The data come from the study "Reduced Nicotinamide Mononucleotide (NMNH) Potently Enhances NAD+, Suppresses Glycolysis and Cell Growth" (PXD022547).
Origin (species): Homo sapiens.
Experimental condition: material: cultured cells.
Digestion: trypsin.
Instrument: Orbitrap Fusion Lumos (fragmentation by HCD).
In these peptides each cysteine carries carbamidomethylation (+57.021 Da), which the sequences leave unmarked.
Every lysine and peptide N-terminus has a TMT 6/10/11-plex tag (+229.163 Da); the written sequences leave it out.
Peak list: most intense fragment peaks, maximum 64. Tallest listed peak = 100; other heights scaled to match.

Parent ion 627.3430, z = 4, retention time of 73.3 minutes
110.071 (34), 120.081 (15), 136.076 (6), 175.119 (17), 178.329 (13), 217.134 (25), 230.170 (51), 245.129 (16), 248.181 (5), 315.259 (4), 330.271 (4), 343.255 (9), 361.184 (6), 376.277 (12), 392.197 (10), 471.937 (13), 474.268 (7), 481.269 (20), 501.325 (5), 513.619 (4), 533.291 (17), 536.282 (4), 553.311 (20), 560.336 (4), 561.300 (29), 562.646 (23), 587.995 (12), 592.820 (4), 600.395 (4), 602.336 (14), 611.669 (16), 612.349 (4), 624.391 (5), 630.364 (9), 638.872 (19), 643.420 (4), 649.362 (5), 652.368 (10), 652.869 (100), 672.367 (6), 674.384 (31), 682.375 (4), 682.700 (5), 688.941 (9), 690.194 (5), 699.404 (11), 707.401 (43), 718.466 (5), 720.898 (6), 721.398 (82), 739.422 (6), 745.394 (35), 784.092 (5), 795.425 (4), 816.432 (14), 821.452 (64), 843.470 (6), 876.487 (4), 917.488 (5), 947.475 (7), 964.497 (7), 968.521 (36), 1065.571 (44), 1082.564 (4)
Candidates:
1. ISAEDAMKHPFFLSLGER (0.99)
Molecular formula: C108[13C]8H182N26[15N]2O31S | Matched intensity: 73% | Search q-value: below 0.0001 | Protein match: Cyclin-dependent kinase 16 (CDK16, Q00536) | Residues: 435-452 | Taxon: Homo sapiens
Ions assigned: 110.07 is imm(H); 120.08 is imm(F); 175.12 is y1; 217.13 is internal PF-CO; 230.17 is whole tag; 245.13 is internal PF; 315.26 is a1; 343.26 is b1; 361.18 is y3; 392.20 is internal PFF; 474.27 is y4; 481.27 is b9^3; 501.33 is b3; 513.62 is b10^3; 533.29 is y9^2; 561.30 is y5; 562.65 is b11^3; 588.00 is y13^3; 592.82 is y10-H2O^2; 611.67 is b12^3; 630.36 is b4; 649.36 is b13^3; 652.87 is b8^2; 674.38 is y6; 721.40 is b9^2; 745.39 is b5; 816.43 is b6; 821.45 is y7; 947.48 is b7; 968.52 is y8; 1065.57 is y9; 1082.56 is y17^2